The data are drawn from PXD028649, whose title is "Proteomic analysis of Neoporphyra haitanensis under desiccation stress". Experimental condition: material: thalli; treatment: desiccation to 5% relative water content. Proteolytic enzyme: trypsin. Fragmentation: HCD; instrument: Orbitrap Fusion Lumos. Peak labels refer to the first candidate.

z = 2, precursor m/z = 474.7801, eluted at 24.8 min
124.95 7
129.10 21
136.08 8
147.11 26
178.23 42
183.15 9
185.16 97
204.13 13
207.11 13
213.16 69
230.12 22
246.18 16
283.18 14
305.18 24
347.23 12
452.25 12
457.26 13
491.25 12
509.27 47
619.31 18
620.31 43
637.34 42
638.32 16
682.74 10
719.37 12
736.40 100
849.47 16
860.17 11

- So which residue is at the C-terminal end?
  Lysine (K).

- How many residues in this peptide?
  Number of residues: 9.

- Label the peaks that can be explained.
  - y7, 736.40
- a2, 185.16
- b2, 213.16
- y5, 509.27
- y6-NH3, 620.31
- y6, 637.34
- y1, 147.11
- y3, 305.18
- y1-H2O, 129.10
- y6-H2O, 619.31
- y2, 204.13
- y4, 452.25
- y7-NH3, 719.37

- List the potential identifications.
  VLVQGFTGK
Assignment confidence: firm, 99%

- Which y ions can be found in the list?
  y1, y2, y3, y4, y5, y6 and y7.

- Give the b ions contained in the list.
  b2.

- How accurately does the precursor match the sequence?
  Error +1.7 ppm vs. calculated m/z 474.7793.

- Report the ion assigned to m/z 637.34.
  The ion y6 gives the peak at m/z 637.34; it corresponds to the last 6 residues (QGFTGK), charge 1+.